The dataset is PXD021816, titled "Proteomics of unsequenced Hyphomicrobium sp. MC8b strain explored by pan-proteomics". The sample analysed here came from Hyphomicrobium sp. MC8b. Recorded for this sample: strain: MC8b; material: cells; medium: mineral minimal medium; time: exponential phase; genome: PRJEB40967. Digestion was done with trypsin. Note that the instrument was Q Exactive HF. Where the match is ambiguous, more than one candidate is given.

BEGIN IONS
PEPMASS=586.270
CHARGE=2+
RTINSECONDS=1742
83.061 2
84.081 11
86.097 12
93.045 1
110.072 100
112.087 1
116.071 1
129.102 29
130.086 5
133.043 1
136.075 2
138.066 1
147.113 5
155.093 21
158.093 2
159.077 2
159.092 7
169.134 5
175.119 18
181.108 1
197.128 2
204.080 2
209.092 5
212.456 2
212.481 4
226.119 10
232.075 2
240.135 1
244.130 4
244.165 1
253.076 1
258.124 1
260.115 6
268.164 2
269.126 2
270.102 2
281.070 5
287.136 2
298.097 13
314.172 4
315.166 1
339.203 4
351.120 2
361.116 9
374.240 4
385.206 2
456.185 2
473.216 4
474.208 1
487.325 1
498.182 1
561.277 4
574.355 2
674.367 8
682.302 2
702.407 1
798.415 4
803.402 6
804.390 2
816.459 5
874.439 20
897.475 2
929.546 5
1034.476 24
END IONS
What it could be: {"HC(+57.02)AELAWER": "high, 99%"}
Modifications: carbamidomethylation on C2; Cleavages seen: 7 of 8; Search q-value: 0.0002
Ions assigned: imm. H = 110.072; y8 = 1034.476; y7 = 874.439; y1 = 175.119; b2 = 298.097; imm. L/I = 86.097; internal-C(+57.02)AE = 361.116; y5 = 674.367; imm. W = 159.092; y6 = 803.402; y3-NH3 = 473.216; internal-AEL = 314.172; y4 = 561.277; internal-C(+57.02)A = 232.075; y2-NH3 = 287.136; internal-C(+57.02)A-CO = 204.080; b6 = 682.302; a2 = 270.102; y1-NH3 = 158.093; b3-H2O = 351.120; internal-AELA = 385.206; imm. R-NH3 = 112.087; imm. C(cam) = 133.043; internal-AW = 258.124; b4 = 498.182